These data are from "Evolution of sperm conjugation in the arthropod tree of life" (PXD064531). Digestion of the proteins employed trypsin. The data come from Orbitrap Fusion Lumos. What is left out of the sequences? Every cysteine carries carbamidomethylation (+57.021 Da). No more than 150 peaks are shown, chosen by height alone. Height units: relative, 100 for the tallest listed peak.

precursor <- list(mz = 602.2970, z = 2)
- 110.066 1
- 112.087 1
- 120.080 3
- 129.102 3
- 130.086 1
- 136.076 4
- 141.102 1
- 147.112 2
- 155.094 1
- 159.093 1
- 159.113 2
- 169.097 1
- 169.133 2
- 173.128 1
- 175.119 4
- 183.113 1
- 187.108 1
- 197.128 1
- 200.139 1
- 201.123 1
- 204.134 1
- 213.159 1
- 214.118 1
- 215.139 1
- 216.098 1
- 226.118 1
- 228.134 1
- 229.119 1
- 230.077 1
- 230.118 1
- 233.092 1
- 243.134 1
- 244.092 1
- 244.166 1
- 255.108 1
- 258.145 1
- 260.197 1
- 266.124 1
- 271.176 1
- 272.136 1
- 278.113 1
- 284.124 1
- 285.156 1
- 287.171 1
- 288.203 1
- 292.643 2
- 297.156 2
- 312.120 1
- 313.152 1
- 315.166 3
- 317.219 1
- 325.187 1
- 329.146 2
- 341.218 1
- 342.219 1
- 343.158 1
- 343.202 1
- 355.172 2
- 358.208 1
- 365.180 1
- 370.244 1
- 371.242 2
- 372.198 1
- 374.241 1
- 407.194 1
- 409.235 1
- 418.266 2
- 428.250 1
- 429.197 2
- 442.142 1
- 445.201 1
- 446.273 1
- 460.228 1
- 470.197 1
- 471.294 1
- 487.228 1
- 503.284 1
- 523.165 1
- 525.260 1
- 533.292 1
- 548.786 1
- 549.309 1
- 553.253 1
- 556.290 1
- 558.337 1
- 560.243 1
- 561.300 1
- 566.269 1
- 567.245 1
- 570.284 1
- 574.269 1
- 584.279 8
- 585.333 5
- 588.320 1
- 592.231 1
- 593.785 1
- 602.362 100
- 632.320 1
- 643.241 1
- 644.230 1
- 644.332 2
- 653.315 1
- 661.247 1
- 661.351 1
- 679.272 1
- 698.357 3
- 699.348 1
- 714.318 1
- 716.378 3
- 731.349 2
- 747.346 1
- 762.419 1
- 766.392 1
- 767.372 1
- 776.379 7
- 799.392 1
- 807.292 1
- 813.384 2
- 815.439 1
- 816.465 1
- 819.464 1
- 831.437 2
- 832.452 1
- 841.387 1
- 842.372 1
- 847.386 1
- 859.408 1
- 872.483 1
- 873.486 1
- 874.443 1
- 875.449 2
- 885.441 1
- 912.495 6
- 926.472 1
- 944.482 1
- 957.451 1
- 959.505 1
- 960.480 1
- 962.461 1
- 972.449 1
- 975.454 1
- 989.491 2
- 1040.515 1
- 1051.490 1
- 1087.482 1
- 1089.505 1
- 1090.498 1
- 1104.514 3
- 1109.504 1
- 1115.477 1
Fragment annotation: y1 +K = 147.112, y2 +I = 260.197, y3 +G = 317.219, y4 +T = 418.266, y5 +D = 533.292, y6 +Q = 661.351, y7 +D = 776.379, y8 +V = 875.449, y9 +N = 989.491, y10 +D = 1104.514, b3 +VDN = 329.146, y1-18 = 129.102, y1-17 = 130.086, y5-18^2+ = 258.145, y6-17 = 644.332, y10-17 = 1087.482, b3-17 = 312.120, a2 = 187.108, prec-17^2+ = 593.785
Peptide call: VDNVDQDTGIK
How sure: confident
Elemental formula: C49H82N14O21 | Theoretical neutral mass: 1202.5779 Da | Intensity explained: 13% | Bond coverage: 10 of 10 | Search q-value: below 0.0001 | Protein: Heat shock protein 60 (g.46193, A0A1B6FN75) | Precursor neutral mass: 1202.579 Da | Order not fixed by the main ion series: none